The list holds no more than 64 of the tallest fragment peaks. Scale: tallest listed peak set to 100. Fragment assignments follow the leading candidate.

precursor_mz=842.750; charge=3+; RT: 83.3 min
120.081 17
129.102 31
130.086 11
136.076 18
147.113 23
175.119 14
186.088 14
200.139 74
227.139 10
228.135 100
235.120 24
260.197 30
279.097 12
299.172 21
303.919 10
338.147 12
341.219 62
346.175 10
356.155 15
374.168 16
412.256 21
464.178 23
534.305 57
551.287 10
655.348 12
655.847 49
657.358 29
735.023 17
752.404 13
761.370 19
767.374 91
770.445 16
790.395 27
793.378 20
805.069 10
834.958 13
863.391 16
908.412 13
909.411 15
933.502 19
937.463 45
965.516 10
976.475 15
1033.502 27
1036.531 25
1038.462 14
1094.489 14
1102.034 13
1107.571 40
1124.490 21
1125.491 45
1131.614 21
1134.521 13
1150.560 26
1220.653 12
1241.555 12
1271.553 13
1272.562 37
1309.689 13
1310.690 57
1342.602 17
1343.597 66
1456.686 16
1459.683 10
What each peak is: 129.102 -> y1-18, 130.086 -> y1-17, 136.076 -> imm. Y, 147.113 -> y1, 227.139 -> b2, 260.197 -> y2, 657.358 -> y6, 735.023 -> y20^3, 767.374 -> y14-17^2, 770.445 -> y7, 805.069 -> y22^3, 863.391 -> b8, 933.502 -> y8, 976.475 -> b9, 1033.502 -> y19^2, 1102.034 -> y20^2, 1150.560 -> y21^2
Candidates, best first:
- [Acetyl]-ALPHSEDAITGDTDKYLGPQDLK (confidence 0.99)
PTMs: acetylation on the N-terminus; Chemical formula: C110H172N28O40; Bond coverage: 11 of 22; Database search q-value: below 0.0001; Order not shown by the fragments: S5-A8, T10-K15, G18-D21
Looks chimeric with: NLIAFSEDGSDPYVR, 2+, precursor 841.90. Ions: 175.119 -> y1, 228.135 -> b2, 341.219 -> b3, 412.256 -> b4, 534.305 -> y4, 908.412 -> y8, 1124.490 -> y10, 1271.553 -> y11

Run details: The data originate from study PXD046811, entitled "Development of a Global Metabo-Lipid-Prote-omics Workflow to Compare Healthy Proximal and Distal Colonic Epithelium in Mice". The sample was obtained from Mus musculus. Conditions of this sample: genotype: wild type; health: healthy. The protease here was trypsin. Instrument: Q Exactive HF-X; fragmentation: HCD.